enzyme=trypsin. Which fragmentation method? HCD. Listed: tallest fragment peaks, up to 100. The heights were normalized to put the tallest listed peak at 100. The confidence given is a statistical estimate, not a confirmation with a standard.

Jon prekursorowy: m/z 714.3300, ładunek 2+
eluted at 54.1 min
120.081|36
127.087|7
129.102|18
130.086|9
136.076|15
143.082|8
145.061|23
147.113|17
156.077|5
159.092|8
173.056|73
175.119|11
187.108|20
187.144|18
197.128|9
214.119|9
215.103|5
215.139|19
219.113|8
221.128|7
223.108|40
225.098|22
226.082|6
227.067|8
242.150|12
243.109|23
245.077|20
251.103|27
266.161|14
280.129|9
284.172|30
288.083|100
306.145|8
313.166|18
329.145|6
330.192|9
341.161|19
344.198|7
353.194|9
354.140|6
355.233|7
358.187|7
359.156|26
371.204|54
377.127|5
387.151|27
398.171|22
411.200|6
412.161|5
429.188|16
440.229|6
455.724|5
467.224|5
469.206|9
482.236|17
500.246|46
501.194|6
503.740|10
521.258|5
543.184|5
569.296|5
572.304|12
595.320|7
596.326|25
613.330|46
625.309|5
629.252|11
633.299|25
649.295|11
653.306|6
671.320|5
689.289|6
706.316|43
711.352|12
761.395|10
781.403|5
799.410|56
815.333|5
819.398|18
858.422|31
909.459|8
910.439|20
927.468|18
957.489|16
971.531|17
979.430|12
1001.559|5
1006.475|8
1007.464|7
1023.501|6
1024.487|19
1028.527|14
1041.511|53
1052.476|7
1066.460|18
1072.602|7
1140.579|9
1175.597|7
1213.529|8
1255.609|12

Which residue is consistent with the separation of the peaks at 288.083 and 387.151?
It works out to 99.068, which fits valine (V) (residue mass 99.068).

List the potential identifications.
(+43.01)-EDVNQWLESHK, 0.99

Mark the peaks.
147.113 y1, 284.172 y2, 371.204 y3, 500.246 y4, 613.330 y5, 799.410 y6, 927.468 y7, 1041.511 y8, 521.258 y8++, 1140.579 y9, 1255.609 y10, 173.056 b1, 288.083 b2, 387.151 b3, 501.194 b4, 629.252 b5, 815.333 b6, 129.102 y1-H2O, 130.086 y1-NH3, 266.161 y2-H2O, 353.194 y3-H2O, 482.236 y4-H2O, 595.320 y5-H2O, 781.403 y6-H2O, 909.459 y7-H2O, 910.439 y7-NH3, 455.724 y7-NH3++, 1023.501 y8-H2O, 1024.487 y8-NH3, 145.061 a1, 359.156 a3, 187.108 int DV-CO, 214.119 int VN, 215.103 int DV, 225.098 int SH, 243.109 int NQ, 329.145 int DVN, 354.140 int ESH, 429.188 int NQW, 467.224 int LESH, 159.092 immonium W